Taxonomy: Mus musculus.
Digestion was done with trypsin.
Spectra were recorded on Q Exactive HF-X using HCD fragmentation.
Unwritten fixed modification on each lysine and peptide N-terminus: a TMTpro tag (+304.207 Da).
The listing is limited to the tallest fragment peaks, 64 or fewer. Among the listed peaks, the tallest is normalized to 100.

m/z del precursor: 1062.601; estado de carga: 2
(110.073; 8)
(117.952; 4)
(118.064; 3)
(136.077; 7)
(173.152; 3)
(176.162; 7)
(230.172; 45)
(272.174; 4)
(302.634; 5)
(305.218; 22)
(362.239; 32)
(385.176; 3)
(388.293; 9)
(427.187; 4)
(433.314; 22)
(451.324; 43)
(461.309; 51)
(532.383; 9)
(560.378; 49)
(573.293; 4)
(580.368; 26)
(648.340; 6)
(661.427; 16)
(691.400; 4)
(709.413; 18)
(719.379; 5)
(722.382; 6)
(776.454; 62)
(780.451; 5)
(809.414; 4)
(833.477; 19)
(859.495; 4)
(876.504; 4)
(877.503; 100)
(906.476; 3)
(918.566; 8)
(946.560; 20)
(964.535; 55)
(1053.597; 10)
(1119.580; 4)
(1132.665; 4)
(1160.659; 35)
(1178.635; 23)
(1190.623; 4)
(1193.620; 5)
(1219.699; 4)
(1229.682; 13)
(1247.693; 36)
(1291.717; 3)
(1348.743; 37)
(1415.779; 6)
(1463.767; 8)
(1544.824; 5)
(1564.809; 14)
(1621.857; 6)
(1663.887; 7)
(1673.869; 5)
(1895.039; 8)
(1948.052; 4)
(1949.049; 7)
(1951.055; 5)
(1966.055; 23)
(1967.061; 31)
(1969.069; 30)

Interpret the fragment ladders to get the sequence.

From precursor m/z 1062.601 and charge 2+, the neutral mass comes to 2123.187 Da.

y ions, from the C-terminus, starting at water plus a proton (19.018):
y1 451.324: +432.306 = K(+304.21)
y2 580.368: +129.044 = E
y3 709.413: +129.045 = E
y4 780.451: +71.038 = A
y5 877.503: +97.052 = P
y6 964.535: +87.032 = S
y8 1178.635: +214.100 = a gap that may be D + V (this step gives no order)
y9 1291.717: +113.082 = L/I
y10 1348.743: +57.026 = G
y11 1463.767: +115.024 = tentatively D
y12 1564.809: +101.042 = T
y13 1663.887: +99.078 = V
Delta mass, final y ion to intact peptide (MH+): 460.31 = a gap that may be R, or G + V, after taking off the terminal +304.21 (this step gives no order)

Here is the b series, read from the N-terminus and starting from a proton (1.007):
b1 362.239: +361.232 = G with the terminal +304.21
b2 461.309: +99.070 = V
b3 560.378: +99.069 = V
b4 661.427: +101.049 = T
b5 776.454: +115.027 = tentatively D
b6 833.477: +57.023 = G
b7 946.560: +113.083 = L/I
b9 1160.659: +214.099 = a gap that may be D + V (this step gives no order)
b10 1247.693: +87.034 = S
b12 1415.779: +168.086 = a gap that may be A + P (this step gives no order)
b13 1544.824: +129.045 = E
b14 1673.869: +129.045 = E
Final b -> MH+ less water: 432.32 = K(+304.21)

Putting the steps together: GVVT(115.027 Da)GL(214.099 Da)SPAEEK. This is not a full sequence. Any L could be I.

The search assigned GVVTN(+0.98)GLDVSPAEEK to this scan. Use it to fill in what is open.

The gap of 115.027 is N(+0.98), calculated 115.027.
The gap of 214.099 is DV, calculated 214.095.
Total: 2123.161 Da calculated, 2123.187 Da from the precursor.

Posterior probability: 0.99
Fragment annotation: y5 at 877.503, b5 at 776.454, y6 at 964.535, b2 at 461.309, b3 at 560.378, y1 at 451.324, y10 at 1348.743, b10 at 1247.693, b9 at 1160.659, b1 at 362.239, y2 at 580.368, y8 at 1178.635, a2 at 433.314, tag ion at 305.218, b7 at 946.560, b6 at 833.477, y3 at 709.413, b4 at 661.427, y12 at 1564.809, b10-18 at 1229.682, p-18^2+ at 1053.597, a3 at 532.383, a7 at 918.566, y11 at 1463.767, y13 at 1663.887, b12 at 1415.779, y4 at 780.451, b14 at 1673.869, b13 at 1544.824, y3-18 at 691.400, y5-18 at 859.495, a9 at 1132.665, internal PAEE at 427.187, a10 at 1219.699, internal SPAE at 385.176, y9 at 1291.717